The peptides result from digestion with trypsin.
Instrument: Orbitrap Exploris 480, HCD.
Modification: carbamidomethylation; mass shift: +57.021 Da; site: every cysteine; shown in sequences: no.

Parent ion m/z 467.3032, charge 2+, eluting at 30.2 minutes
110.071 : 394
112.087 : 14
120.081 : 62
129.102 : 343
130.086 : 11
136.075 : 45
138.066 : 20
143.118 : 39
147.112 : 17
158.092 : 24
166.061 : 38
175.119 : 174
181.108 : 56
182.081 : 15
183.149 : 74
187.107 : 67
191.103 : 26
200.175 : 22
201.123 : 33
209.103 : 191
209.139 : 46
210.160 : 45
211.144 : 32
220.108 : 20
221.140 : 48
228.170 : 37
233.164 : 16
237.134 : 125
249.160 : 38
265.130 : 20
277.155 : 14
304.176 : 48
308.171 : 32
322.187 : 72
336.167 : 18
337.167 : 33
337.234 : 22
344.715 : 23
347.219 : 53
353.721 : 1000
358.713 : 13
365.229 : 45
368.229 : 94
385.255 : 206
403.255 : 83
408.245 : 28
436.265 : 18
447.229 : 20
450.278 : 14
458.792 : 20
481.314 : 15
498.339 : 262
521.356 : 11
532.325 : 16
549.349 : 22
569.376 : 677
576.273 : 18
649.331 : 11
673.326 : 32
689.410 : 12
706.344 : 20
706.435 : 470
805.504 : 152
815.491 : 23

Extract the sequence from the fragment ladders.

From precursor m/z 467.3032 and charge 2+, the neutral mass comes to 932.592 Da.

In the y series, reading runs from the C-terminus and begins at water plus a proton (19.018):
y1 175.119: +156.101 = R
y3 385.255: +210.136 = a gap consistent with L/I + P
y4 498.339: +113.084 = L/I
y5 569.376: +71.037 = A
y6 706.435: +137.059 = H
y7 805.504: +99.069 = V
Remainder from the last y ion to MH+: 128.10 = K

b ions, from the N-terminus, starting at a proton (1.007):
b2 228.170: +227.163 = a gap consistent with K + V
b3 365.229: +137.059 = H
b4 436.265: +71.036 = A
b5 549.349: +113.084 = L/I
What remains between the final b ion and the whole peptide (MH+, less water)? 366.24 = a gap, not read here

These singly charged ions give only part of the sequence: KVHAL[gap 210.136]R. I and L are not distinguished.

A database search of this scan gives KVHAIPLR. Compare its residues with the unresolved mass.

210.136 = PL (calculated 210.137)
Peptide mass: 932.592 Da (calculated).

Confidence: 0.99
Matched peaks: imm H (110.071), imm R-NH3 (112.087), y1-NH3 (158.092), y1 (175.119), int. HA-CO (181.108), a2 (200.175), int. HA (209.103), int. VH-CO (209.139), b2-H2O (210.160), b2-NH3 (211.144), b2 (228.170), int. VH (237.134), int. VHA (308.171), int. HAI (322.187), a3 (337.234), b3-H2O (347.219), y6^2 (353.721), b3 (365.229), y3-NH3 (368.229), y3 (385.255), y7^2 (403.255), b4 (436.265), p-NH3^2 (458.792), y4-NH3 (481.314), y4 (498.339), a5 (521.356), b5-NH3 (532.325), b5 (549.349), y5 (569.376), y6-NH3 (689.410), y6 (706.435), y7 (805.504)